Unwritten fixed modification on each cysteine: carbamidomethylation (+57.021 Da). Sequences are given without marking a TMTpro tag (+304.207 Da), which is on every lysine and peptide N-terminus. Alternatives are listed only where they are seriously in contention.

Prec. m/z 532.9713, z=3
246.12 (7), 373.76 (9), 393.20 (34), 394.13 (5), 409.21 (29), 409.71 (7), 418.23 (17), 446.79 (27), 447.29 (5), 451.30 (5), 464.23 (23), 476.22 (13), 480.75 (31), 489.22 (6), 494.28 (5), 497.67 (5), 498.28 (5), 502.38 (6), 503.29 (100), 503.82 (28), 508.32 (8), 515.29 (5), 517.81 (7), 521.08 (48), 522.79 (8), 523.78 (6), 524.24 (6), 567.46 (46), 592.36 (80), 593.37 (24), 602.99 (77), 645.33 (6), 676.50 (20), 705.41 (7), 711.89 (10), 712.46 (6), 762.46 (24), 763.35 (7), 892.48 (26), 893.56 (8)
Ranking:
- ITGSTAGIGAAFAR	0.99
Modifications: only the fixed ones
Monoisotopic mass: 1595.8956 Da
Intensity explained: 71%
Cleavages seen: 8 of 13
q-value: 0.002
Species: Streptomyces formicae
Peptide ends: one end was not made by the enzyme
Residues the ladder does not order: T2-A6, G9-A10
Annotation: 246.12 y2, 393.20 y3, 464.23 y4, 592.36 y6, 705.41 y7, 762.46 y8, 418.23 b1, 892.48 b7, 446.79 b7^2+, 503.29 b8^2+, 567.46 b10^2+, 602.99 b11^2+, 676.50 b12^2+, 711.89 b13^2+, 645.33 b4-H2O, 494.28 b8-H2O^2+, 522.79 b9-H2O^2+, 394.13 y3 13C, 593.37 y6 13C, 763.35 y8 13C, 893.56 b7 13C

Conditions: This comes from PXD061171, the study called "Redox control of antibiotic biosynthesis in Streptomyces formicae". Taxon: Streptomyces formicae. Sample details: material: whole-cell biomass; medium: SFM agar; time: 5 days growth. Proteins were digested with trypsin. For these measurements the instrument was Orbitrap Eclipse and fragmentation was done by CID. Fragments were measured at unit resolution, so match them within 0.5 m/z.